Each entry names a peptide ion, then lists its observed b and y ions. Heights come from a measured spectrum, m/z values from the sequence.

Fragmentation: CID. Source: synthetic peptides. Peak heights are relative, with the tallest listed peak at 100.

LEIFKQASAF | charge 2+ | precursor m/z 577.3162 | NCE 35
Ion at 166.086, int. 6 y1
Ion at 237.123, int. 13 y2
Ion at 243.134, int. 54 b2
Ion at 324.155, int. 8 y3
Ion at 356.218, int. 17 b3
Ion at 395.193, int. 3 y4
Ion at 415.742, int. 3 b7^2
Ion at 456.253, int. 34 y8^2
Ion at 459.258, int. 6 b8^2
Ion at 494.777, int. 43 b9^2
Ion at 503.286, int. 16 b4
Ion at 520.774, int. 4 y9^2
Ion at 523.251, int. 8 y5
Ion at 631.381, int. 5 b5
Ion at 651.346, int. 33 y6
Ion at 759.440, int. 8 b6
Ion at 798.414, int. 67 y7
Ion at 830.477, int. 33 b7
Ion at 911.499, int. 100 y8
Ion at 917.509, int. 31 b8
Ion at 988.546, int. 53 b9
Ion at 1040.541, int. 3 y9

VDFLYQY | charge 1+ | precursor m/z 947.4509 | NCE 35
Ion at 310.140, int. 3 y2
Ion at 362.171, int. 6 b3
Ion at 473.203, int. 24 y3
Ion at 475.255, int. 12 b4
Ion at 586.287, int. 16 y4
Ion at 638.318, int. 69 b5
Ion at 733.356, int. 10 y5
Ion at 766.377, int. 100 b6

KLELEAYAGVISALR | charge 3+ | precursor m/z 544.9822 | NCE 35
Ion at 175.119, int. 4 y1
Ion at 186.118, int. 2 b3^2
Ion at 242.660, int. 6 b4^2
Ion at 280.182, int. 20 y5^2
Ion at 288.203, int. 16 y2
Ion at 329.716, int. 6 y6^2
Ion at 342.700, int. 2 b6^2
Ion at 358.227, int. 9 y7^2
Ion at 359.240, int. 45 y3
Ion at 371.229, int. 2 b3
Ion at 393.745, int. 7 y8^2
Ion at 424.232, int. 8 b7^2
Ion at 446.272, int. 96 y4
Ion at 459.750, int. 19 b8^2
Ion at 475.277, int. 3 y9^2
Ion at 484.313, int. 9 b4
Ion at 488.261, int. 37 b9^2
Ion at 510.795, int. 5 y10^2
Ion at 537.795, int. 94 b10^2
Ion at 559.356, int. 98 y5
Ion at 594.337, int. 100 b11^2
Ion at 613.356, int. 4 b5
Ion at 637.853, int. 73 b12^2
Ion at 658.425, int. 9 y6
Ion at 673.372, int. 18 b13^2
Ion at 684.393, int. 4 b6
Ion at 715.446, int. 21 y7
Ion at 729.914, int. 29 b14^2
Ion at 786.483, int. 6 y8
Ion at 847.456, int. 7 b7
Ion at 918.493, int. 7 b8
Ion at 975.515, int. 22 b9
Ion at 1074.583, int. 18 b10

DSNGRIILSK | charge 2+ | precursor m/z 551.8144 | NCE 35
Ion at 234.145, int. 19 y2
Ion at 347.229, int. 15 y3
Ion at 365.253, int. 3 y6^2
Ion at 378.704, int. 2 b7^2
Ion at 435.246, int. 1 b8^2
Ion at 450.785, int. 7 y8^2
Ion at 460.313, int. 5 y4
Ion at 478.762, int. 2 b9^2
Ion at 494.301, int. 100 y9^2
Ion at 530.232, int. 4 b5
Ion at 573.397, int. 3 y5
Ion at 643.316, int. 7 b6
Ion at 729.498, int. 2 y6
Ion at 756.400, int. 31 b7
Ion at 786.520, int. 4 y7
Ion at 869.484, int. 54 b8
Ion at 900.562, int. 2 y8
Ion at 956.516, int. 24 b9

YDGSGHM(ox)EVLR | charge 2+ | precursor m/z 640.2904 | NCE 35
Ion at 279.098, int. 4 b2
Ion at 288.203, int. 5 y2
Ion at 336.119, int. 2 b3
Ion at 387.271, int. 8 y3
Ion at 400.708, int. 5 y6^2
Ion at 423.151, int. 2 b4
Ion at 429.219, int. 4 y7^2
Ion at 472.735, int. 7 y8^2
Ion at 501.245, int. 100 y9^2
Ion at 516.314, int. 7 y4
Ion at 553.235, int. 1 b10^2
Ion at 558.759, int. 11 y10^2
Ion at 617.231, int. 18 b6
Ion at 663.349, int. 14 y5
Ion at 764.267, int. 4 b7
Ion at 800.408, int. 9 y6
Ion at 857.430, int. 12 y7
Ion at 893.309, int. 4 b8
Ion at 944.462, int. 4 y8
Ion at 992.378, int. 6 b9
Ion at 1001.483, int. 6 y9
Ion at 1105.462, int. 7 b10